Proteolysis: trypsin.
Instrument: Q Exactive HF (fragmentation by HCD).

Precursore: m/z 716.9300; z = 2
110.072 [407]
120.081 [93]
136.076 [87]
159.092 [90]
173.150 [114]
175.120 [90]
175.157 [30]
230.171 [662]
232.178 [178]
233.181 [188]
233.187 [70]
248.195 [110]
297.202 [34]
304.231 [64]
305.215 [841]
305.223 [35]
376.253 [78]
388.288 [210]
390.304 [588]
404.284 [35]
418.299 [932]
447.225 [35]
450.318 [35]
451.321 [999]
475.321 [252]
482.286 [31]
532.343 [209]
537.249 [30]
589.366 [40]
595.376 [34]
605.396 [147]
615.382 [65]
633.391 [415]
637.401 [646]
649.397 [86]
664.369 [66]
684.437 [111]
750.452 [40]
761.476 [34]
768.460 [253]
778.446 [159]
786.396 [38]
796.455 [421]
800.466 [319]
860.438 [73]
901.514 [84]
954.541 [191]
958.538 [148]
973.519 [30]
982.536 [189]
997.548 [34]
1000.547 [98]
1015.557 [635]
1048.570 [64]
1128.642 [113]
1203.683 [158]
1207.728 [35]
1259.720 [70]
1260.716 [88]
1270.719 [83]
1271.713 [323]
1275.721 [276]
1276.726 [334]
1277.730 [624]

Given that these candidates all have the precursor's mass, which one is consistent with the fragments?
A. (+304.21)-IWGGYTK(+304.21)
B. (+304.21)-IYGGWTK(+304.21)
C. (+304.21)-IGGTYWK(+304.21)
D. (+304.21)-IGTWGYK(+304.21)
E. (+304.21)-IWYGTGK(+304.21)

C, that is, (+304.21)-IGGTYWK(+304.21).

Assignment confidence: 99%
Peaks accounted for: 136.076: immonium Y | 159.092: immonium W | 305.215: intact tag | 390.304: a1 | 418.299: b1 | 451.321: y1 | 475.321: b2 | 532.343: b3 | 605.396: a4 | 615.382: b4-H2O | 633.391: b4 | 637.401: y2 | 768.460: a5 | 778.446: b5-H2O | 796.455: b5 | 800.466: y3 | 901.514: y4 | 954.541: a6 | 958.538: y5 | 982.536: b6 | 997.548: y6-H2O | 1015.557: y6